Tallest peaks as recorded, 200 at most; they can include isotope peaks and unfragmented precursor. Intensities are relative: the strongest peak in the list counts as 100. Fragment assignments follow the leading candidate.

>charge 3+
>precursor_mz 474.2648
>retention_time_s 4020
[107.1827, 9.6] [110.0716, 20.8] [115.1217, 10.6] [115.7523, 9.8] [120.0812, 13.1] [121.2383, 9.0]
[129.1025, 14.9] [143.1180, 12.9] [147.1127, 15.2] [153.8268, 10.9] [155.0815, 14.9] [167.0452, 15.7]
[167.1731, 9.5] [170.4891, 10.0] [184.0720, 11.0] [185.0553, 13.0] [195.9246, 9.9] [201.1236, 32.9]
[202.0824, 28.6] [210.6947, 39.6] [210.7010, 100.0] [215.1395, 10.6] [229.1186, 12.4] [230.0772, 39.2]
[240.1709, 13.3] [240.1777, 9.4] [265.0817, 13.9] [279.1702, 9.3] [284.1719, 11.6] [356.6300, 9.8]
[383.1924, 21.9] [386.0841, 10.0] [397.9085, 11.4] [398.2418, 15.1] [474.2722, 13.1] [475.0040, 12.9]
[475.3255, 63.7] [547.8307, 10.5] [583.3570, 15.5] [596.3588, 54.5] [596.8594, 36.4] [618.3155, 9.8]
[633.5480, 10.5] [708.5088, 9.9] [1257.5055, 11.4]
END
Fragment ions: y11^2 = 596.3588 | b2 = 230.0772 | y11^2 iso1 = 596.8594 | a2 = 202.0824 | DPGI internal = 383.1924 | H immonium = 110.0716 | y5 = 583.3570 | y1 = 147.1127 | y11^3 iso1 = 398.2418 | y1-H2O = 129.1025 | y2 = 284.1719 | y11^3 = 397.9085 | y10^2 = 547.8307
Call: NDPGIDILSVIHK (fairly confident)
Elemental formula: C63H105N17O20; Calculated monoisotopic mass: 1419.7722 Da; Mass error: +0.3 ppm; Backbone bonds with an ion: 5 of 12; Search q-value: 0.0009; Source protein: Ribonuclease R (rnr, O32231); Species: Bacillus subtilis; Neutral mass: 1419.773 Da; Order taken from the database: N1-D2, G4-L8, S9-I11

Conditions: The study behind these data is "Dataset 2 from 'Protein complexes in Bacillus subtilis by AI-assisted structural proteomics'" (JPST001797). The sample analysed here came from Bacillus subtilis subsp. subtilis str. 168. Whole-cell crosslinking mass spectrometry maps protein-protein interactions in Bacillus subtilis. Cells were crosslinked in suspension with the cleavable crosslinker DSSO, lysed, and this dataset covers the cell debris (insoluble) proteome, digested, enriched and fractionated by strong cation exchange and peptide size exclusion chromatography. Interactions were used to validate AlphaFold-Multimer structural models. Recorded for this sample: strain: 168; material: cell debris (insoluble fraction); treatment: in-cell crosslinking with DSSO; fraction: SCX 14. The enzyme used for digestion was trypsin. Data were collected on Q Exactive HF.